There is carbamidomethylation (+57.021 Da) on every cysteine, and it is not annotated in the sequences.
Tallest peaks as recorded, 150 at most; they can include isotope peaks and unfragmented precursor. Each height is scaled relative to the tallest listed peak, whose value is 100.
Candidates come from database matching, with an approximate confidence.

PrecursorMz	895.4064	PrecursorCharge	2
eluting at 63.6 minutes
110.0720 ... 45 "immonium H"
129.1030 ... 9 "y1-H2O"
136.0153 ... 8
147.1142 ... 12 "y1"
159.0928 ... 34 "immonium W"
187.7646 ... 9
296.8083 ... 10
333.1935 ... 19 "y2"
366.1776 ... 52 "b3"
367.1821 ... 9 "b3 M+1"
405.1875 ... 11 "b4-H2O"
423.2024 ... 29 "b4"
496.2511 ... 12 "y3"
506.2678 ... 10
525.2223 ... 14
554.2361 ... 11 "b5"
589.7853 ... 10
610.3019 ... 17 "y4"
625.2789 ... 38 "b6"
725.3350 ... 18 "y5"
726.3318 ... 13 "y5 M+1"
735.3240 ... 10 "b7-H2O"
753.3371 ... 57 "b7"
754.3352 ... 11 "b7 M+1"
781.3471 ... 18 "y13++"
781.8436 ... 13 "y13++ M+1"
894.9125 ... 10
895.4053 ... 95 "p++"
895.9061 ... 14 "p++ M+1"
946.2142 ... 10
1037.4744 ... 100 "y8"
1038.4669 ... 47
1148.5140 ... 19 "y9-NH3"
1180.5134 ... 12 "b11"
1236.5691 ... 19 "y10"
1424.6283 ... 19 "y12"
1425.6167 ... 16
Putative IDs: {"EVHGMAQPSQN(deam)NYWK": "95%"}
Modified residues: deamidation on N11 | Elemental formula: C78H112N22O25S | Monoisotopic mass: 1788.7890 Da | Error: +5.2 ppm | Cleavages seen: 11 of 14 | From protein: Stromal cell-derived factor 2 (SDF2, Q99470) | Residues whose order the peaks leave open: E1-V2, P8-Q10

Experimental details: In terms of species, the sample is from Homo sapiens. Sample conditions: material: cell line. Protein cleavage by trypsin. The spectra were recorded with HCD fragmentation.